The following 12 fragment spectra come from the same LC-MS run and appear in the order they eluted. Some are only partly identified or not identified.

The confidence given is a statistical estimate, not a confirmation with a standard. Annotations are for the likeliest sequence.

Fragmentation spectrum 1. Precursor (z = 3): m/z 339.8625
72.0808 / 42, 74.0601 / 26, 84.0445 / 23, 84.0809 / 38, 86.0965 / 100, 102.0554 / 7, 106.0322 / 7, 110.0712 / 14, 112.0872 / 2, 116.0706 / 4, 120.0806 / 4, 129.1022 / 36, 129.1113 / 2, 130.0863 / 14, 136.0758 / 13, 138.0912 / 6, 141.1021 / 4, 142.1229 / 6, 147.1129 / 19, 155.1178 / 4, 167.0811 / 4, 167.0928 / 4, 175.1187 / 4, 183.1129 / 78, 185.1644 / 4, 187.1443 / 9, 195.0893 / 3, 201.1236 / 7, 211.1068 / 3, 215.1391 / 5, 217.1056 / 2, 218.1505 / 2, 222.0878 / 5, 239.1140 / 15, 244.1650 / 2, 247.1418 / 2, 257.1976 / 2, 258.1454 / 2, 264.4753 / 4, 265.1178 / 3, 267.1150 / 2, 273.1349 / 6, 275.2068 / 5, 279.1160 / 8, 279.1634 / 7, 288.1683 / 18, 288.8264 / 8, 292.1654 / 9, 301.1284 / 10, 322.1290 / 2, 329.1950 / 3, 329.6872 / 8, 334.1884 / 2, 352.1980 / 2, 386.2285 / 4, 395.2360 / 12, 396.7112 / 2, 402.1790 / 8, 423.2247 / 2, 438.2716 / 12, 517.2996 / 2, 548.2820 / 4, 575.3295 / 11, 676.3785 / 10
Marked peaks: {"imm(V)": 72.0808, "y1^2+": 74.0601, "imm(E-H2O)": 84.0445, "imm(K-NH3)": 84.0809, "imm(L/I)": 86.0965, "a1": 102.0554, "imm(H)": 110.0712, "y1-H2O": 129.1022, "y1-NH3": 130.0863, "imm(Y)": 136.0758, "y1": 147.1129, "IT-CO internal": 187.1443, "a2": 201.1236, "b2-H2O": 211.1068, "IT internal": 215.1391, "TH internal": 239.1140, "y2-H2O": 257.1976, "HY-CO internal": 273.1349, "y2": 275.2068, "y4^2+": 288.1683, "YK internal": 292.1654, "HY internal": 301.1284, "y5-H2O^2+": 329.6872, "precursor-NH3^3+": 334.1884, "ITH internal": 352.1980, "y6-H2O^2+": 386.2285, "y6^2+": 395.2360, "THY internal": 402.1790, "y3": 438.2716, "y4": 575.3295, "y5": 676.3785}
Likeliest peptide: EVITHYKK
Estimated confidence: 98%
Mods: none
Theoretical neutral mass: 1016.5655 Da
Mass error: +0.2 ppm
Intensity explained: 72%
Backbone bonds with an ion: 6 of 7

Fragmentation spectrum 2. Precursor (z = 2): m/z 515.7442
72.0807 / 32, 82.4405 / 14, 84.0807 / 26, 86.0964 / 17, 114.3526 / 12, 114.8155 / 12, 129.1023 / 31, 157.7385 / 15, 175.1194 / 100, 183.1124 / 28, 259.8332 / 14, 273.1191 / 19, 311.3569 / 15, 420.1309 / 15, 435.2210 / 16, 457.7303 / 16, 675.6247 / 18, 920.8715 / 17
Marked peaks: no assignments
Likeliest peptide: unidentified

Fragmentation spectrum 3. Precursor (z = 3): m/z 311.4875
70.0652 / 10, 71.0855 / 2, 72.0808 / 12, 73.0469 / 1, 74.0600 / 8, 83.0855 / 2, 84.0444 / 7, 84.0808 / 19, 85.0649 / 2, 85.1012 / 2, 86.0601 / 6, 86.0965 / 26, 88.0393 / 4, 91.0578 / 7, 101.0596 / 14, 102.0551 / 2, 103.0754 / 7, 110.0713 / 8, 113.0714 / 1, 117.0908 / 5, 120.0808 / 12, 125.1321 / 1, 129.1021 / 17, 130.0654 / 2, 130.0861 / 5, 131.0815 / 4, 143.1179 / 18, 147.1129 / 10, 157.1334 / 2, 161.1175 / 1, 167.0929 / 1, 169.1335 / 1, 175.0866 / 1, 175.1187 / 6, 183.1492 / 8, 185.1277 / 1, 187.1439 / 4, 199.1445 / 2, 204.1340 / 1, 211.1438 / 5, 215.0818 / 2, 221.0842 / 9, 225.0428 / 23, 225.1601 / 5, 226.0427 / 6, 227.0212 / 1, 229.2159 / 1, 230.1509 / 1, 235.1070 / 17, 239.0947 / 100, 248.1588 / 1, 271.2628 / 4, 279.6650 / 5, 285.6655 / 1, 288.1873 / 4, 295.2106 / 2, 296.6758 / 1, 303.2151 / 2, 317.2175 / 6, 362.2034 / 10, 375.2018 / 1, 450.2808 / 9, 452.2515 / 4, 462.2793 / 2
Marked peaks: no assignments
Likeliest peptide: no reliable match

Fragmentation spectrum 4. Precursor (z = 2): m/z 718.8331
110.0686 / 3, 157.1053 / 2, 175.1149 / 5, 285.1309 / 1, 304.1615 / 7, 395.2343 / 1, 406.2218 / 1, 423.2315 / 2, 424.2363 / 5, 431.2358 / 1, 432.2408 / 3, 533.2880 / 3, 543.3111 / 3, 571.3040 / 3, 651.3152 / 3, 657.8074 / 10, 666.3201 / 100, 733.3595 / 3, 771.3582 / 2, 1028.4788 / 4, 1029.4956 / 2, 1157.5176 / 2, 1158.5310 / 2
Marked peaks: no assignments
Likeliest peptide: no reliable match

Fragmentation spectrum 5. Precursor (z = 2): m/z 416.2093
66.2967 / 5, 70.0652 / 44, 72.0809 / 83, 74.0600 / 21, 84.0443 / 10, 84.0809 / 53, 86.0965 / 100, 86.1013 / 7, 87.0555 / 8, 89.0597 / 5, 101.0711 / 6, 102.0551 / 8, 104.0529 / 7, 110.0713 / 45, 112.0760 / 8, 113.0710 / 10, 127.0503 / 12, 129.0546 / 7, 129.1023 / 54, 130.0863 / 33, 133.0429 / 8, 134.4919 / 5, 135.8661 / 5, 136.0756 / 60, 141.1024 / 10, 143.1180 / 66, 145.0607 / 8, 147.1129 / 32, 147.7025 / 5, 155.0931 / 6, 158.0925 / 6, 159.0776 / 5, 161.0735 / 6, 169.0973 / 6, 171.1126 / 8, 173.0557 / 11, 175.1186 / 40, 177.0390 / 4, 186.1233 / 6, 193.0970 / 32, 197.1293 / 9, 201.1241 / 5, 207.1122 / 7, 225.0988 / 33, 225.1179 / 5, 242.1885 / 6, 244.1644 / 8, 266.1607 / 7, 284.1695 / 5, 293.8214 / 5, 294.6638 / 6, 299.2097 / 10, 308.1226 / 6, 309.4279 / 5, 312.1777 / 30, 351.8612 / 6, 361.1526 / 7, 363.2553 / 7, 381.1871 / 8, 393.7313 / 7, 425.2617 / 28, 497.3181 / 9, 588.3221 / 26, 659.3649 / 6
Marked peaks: {"imm(L/I)": 86.0965, "imm(H)": 110.0713, "imm(Y)": 136.0756, "a2": 145.0607, "y1-NH3": 158.0925, "b2": 173.0557, "y1": 175.1186, "y4^2+": 294.6638, "y2": 312.1777, "y3": 425.2617, "y4": 588.3221, "y5": 659.3649}
Likeliest peptide: GDAYIHR
Estimated confidence: 75%

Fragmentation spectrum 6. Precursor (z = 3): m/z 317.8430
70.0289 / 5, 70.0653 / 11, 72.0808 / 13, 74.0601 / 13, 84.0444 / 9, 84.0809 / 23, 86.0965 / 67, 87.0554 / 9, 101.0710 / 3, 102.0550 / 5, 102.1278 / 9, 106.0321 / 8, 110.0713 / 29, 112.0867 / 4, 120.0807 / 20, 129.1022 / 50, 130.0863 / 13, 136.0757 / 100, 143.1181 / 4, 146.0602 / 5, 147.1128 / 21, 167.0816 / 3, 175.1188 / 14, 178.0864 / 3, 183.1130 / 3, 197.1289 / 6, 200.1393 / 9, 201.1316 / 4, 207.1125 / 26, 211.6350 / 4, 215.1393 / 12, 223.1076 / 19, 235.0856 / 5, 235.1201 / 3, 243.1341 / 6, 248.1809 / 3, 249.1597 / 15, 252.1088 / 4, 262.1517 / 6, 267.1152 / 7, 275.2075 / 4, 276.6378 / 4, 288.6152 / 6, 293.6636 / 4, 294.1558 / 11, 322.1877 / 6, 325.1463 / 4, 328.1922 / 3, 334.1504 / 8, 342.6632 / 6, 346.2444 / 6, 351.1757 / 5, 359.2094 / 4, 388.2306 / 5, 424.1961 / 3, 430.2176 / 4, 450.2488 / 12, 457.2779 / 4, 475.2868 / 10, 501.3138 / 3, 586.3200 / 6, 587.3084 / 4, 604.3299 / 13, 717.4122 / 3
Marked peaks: {"y1^2+": 74.0601, "imm(E-H2O)": 84.0444, "imm(K-NH3)": 84.0809, "imm(L/I)": 86.0965, "imm(E)": 102.0550, "y1-H2O": 129.1022, "y1-NH3": 130.0863, "imm(Y)": 136.0757, "y1": 147.1128, "AK internal": 200.1393, "a2": 207.1125, "LE-CO internal": 215.1393, "LE internal": 243.1341, "y2": 275.2075, "y5-H2O^2+": 293.6636, "y5-NH3^2+": 294.1558, "y3": 346.2444, "y6^2+": 359.2094, "y4-H2O": 457.2779, "y4": 475.2868, "y5-H2O": 586.3200, "y5-NH3": 587.3084, "y5": 604.3299, "y6": 717.4122}
Likeliest peptide: AYLEEAKK
Estimated confidence: 98%
Mods: none
Theoretical neutral mass: 950.5073 Da
Mass error: -0.1 ppm
Intensity explained: 60%
Backbone bonds with an ion: 6 of 7

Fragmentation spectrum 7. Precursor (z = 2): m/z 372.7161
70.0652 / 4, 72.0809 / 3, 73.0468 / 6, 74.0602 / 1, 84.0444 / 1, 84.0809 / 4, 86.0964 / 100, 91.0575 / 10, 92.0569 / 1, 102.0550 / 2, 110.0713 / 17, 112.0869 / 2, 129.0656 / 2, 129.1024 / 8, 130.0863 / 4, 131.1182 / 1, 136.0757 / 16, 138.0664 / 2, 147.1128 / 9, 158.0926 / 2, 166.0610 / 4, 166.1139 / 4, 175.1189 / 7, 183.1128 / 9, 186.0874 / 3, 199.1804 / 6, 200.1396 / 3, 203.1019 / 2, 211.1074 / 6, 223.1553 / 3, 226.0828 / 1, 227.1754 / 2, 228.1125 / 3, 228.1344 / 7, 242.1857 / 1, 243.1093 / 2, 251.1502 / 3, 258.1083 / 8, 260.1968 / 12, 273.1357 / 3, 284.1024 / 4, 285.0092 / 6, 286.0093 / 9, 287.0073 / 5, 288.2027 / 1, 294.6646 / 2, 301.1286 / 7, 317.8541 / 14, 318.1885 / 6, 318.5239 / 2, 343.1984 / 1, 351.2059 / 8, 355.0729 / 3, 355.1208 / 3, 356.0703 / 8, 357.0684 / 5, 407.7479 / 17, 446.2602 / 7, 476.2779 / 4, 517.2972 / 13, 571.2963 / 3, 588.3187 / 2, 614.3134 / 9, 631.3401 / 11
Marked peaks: {"imm(E-H2O)": 84.0444, "imm(K-NH3)": 84.0809, "imm(L/I)": 86.0964, "imm(E)": 102.0550, "AG internal": 129.0656, "y1-H2O": 129.1024, "y1-NH3": 130.0863, "y1": 147.1128, "NA-CO internal": 158.0926, "NA internal": 186.0874, "a2": 200.1396, "b2-NH3": 211.1074, "b2": 228.1344, "y2-H2O": 242.1857, "NAG internal": 243.1093, "AGE internal": 258.1083, "y2": 260.1968, "y4": 446.2602, "y5": 517.2972, "y6-NH3": 614.3134, "y6": 631.3401}
Likeliest peptide: LNAGEIK
Estimated confidence: 85%
Mods: none
Theoretical neutral mass: 743.4178 Da
Mass error: -0.1 ppm
Intensity explained: 49%
Backbone bonds with an ion: 5 of 6

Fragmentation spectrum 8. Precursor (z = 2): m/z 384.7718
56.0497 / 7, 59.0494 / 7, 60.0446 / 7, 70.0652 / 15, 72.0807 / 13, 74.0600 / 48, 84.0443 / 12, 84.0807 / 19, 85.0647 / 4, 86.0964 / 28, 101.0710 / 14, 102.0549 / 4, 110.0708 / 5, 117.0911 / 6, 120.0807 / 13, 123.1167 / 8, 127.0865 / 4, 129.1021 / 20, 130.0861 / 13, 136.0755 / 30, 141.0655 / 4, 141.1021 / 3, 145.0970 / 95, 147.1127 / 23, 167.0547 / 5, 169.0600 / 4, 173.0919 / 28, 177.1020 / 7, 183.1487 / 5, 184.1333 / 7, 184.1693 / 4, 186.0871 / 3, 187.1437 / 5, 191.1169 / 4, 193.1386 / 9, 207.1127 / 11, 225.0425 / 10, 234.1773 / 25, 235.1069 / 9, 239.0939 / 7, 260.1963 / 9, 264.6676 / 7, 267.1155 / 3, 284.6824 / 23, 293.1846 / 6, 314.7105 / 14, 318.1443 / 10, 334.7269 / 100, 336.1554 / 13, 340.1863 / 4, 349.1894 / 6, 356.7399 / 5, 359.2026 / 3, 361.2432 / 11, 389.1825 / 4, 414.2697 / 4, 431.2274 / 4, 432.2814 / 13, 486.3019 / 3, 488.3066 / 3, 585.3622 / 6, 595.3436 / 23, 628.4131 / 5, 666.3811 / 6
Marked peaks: no assignments
Likeliest peptide: not identified
Part of the spectrum fits: TAYATIK, 2+, precursor 384.22. Ions: y1 147.1127, b2 173.0919, y2 260.1963, b3 336.1554, y3 361.2432, y4 432.2814, y5 595.3436, y6 666.3811

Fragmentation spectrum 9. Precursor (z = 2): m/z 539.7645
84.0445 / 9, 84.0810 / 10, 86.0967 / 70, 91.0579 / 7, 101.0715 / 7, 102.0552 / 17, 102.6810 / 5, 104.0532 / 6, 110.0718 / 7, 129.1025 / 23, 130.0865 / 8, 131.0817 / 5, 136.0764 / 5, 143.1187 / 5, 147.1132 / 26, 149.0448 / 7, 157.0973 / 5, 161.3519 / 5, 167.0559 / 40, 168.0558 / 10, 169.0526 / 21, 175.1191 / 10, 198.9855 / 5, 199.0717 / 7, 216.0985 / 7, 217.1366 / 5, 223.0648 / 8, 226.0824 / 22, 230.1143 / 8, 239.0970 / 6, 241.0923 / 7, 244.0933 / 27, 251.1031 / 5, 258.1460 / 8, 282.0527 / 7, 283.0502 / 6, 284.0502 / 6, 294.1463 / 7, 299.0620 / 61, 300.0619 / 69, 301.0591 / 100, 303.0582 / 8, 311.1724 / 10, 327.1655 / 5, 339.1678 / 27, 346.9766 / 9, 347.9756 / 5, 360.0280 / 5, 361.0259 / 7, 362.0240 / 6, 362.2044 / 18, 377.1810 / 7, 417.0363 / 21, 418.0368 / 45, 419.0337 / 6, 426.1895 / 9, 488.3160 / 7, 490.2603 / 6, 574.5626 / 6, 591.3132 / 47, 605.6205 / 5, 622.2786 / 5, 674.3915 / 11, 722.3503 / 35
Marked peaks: {"imm(E-H2O)": 84.0445, "imm(K-NH3)": 84.0810, "imm(L/I)": 86.0967, "imm(Q)": 101.0715, "a1": 102.0552, "imm(M)": 104.0532, "y1-H2O": 129.1025, "y1-NH3": 130.0865, "y1": 147.1132, "a2": 216.0985, "b2-H2O": 226.0824, "b2": 244.0933, "y2-NH3": 258.1460, "b3-H2O": 339.1678, "y3": 362.2044, "y4": 490.2603, "y5": 591.3132, "y6": 722.3503}
Likeliest peptide: ENLMTQSQK
Estimated confidence: 95%
Mods: none
Theoretical neutral mass: 1077.5125 Da
Mass error: +1.8 ppm
Intensity explained: 38%
Backbone bonds with an ion: 6 of 8

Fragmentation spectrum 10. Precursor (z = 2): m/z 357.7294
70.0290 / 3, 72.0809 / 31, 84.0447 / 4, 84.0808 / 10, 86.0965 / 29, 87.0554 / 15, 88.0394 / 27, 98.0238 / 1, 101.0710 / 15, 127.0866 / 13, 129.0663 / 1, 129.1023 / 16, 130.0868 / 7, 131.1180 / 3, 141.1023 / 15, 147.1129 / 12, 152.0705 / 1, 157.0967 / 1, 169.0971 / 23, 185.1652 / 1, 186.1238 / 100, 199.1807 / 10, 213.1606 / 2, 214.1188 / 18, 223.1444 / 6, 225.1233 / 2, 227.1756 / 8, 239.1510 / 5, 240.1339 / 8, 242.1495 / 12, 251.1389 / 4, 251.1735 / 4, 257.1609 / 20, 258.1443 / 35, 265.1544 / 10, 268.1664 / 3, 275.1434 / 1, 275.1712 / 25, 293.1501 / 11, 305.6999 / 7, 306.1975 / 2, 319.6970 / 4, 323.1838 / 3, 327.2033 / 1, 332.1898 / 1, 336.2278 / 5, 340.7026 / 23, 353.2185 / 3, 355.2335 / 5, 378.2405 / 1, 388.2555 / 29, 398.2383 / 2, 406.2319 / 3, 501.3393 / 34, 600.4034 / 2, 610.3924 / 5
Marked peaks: {"imm(V)": 72.0809, "imm(K-NH3)": 84.0808, "imm(L/I)": 86.0965, "a1": 87.0554, "GA-CO internal": 101.0710, "GA internal": 129.0663, "y1-H2O": 129.1023, "y1-NH3": 130.0868, "y1": 147.1129, "VL-CO internal": 185.1652, "a2": 186.1238, "VL internal": 213.1606, "b2": 214.1188, "LGA internal": 242.1495, "y5^2+": 251.1735, "b3": 327.2033, "LGAI internal": 355.2335, "y4": 388.2555, "y5": 501.3393, "y6": 600.4034}
Likeliest peptide: NVLGAIK
Estimated confidence: 35%

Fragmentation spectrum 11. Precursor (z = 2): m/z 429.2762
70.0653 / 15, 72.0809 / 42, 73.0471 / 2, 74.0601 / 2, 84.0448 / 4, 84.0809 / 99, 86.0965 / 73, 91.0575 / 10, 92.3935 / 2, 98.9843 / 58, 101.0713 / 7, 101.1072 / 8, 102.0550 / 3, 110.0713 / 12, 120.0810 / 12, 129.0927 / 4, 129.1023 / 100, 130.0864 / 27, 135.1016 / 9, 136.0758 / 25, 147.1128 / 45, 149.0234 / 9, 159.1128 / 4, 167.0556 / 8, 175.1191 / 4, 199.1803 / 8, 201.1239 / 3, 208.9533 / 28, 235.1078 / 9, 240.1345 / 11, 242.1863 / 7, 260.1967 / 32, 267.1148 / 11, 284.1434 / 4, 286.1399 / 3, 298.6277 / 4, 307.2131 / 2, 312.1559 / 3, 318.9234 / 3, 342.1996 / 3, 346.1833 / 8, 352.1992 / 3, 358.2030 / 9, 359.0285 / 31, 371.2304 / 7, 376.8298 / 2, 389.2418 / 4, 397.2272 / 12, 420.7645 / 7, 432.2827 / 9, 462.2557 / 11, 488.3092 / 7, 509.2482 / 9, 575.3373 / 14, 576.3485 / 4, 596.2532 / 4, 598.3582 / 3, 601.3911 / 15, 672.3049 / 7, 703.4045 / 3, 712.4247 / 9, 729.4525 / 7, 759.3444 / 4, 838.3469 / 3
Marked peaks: {"imm(V)": 72.0809, "imm(E-H2O)": 84.0448, "imm(K-NH3)": 84.0809, "imm(L/I)": 86.0965, "imm(Q)": 101.0713, "a1": 101.1072, "imm(E)": 102.0550, "y1-H2O": 129.1023, "y1-NH3": 130.0864, "y1": 147.1128, "b2-NH3": 240.1345, "y2-H2O": 242.1863, "y2": 260.1967, "y3-H2O": 371.2304, "y3": 389.2418, "precursor-NH3^2+": 420.7645, "y4": 488.3092, "b5": 598.3582, "y5": 601.3911, "y6-NH3": 712.4247, "y6": 729.4525}
Likeliest peptide: KQIVELK
Estimated confidence: 98%
Mods: none
Theoretical neutral mass: 856.5382 Da
Mass error: -0.4 ppm
Intensity explained: 57%
Backbone bonds with an ion: 6 of 6

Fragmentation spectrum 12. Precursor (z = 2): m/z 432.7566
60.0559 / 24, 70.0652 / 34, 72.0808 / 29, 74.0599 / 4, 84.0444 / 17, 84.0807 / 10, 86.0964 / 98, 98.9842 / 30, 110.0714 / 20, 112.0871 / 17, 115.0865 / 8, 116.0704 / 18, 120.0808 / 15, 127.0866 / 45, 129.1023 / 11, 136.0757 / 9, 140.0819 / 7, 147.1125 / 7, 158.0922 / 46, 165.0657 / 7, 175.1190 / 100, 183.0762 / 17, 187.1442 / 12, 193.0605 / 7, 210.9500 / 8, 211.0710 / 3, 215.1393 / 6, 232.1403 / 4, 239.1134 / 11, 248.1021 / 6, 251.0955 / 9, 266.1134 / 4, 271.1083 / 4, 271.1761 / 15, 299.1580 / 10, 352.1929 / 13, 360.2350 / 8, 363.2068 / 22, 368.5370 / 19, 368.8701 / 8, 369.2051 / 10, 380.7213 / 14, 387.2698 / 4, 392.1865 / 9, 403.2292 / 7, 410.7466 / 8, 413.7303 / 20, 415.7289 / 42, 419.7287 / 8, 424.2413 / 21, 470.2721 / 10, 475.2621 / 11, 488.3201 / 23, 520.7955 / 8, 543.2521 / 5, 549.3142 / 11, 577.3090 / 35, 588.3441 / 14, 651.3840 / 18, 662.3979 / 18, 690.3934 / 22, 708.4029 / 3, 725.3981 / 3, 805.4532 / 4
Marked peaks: no assignments
Likeliest peptide: no peptide assigned

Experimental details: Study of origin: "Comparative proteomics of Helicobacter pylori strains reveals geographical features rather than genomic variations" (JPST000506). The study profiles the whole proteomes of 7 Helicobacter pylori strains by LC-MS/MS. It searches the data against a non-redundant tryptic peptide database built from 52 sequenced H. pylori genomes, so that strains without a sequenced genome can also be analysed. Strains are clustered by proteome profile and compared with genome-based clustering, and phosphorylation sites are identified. The sample: organism: Helicobacter pylori. Proteins were cut into peptides with trypsin.